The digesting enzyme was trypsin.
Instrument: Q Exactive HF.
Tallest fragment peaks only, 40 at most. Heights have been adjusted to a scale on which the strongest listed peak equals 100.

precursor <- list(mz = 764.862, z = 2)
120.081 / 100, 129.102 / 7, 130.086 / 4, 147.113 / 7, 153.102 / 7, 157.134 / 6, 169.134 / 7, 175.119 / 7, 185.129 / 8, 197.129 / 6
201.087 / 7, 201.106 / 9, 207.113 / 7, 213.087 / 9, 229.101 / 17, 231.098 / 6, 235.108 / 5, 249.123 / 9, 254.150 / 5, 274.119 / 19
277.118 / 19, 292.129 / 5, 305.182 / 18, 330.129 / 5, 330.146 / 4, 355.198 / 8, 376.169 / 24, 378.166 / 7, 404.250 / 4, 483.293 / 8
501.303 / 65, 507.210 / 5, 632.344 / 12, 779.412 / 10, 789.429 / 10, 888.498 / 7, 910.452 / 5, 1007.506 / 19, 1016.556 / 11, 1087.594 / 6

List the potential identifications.
GSFETPMFMPVGTK (confidence 0.99)

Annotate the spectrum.
- imm. F, 120.08
- y1-H2O, 129.10
- y1-NH3, 130.09
- y1, 147.11
- PV-CO internal, 169.13
- PV internal, 197.13
- PM-CO internal, 201.11
- SF-CO internal, 207.11
- ET-H2O internal, 213.09
- PM internal, 229.10
- ET internal, 231.10
- SF internal, 235.11
- FE-CO internal, 249.12
- PVG internal, 254.15
- b3-H2O, 274.12
- FE internal, 277.12
- b3, 292.13
- y3, 305.18
- TPM internal, 330.15
- PVGT internal, 355.20
- PMF internal, 376.17
- FET internal, 378.17
- y4, 404.25
- y5-H2O, 483.29
- y5, 501.30
- PMFM internal, 507.21
- y6, 632.34
- y7, 779.41
- y8, 910.45
- y9, 1007.51

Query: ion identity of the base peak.
m/z 120.081 = imm. F; the immonium ion of phenylalanine.

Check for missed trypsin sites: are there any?
No site was missed.

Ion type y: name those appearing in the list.
y1, y3, y4, y5, y6, y7, y8 and y9.

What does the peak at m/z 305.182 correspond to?
The ion observed at m/z 305.182 is y3. It represents the last 3 residues (GTK), charge 1+.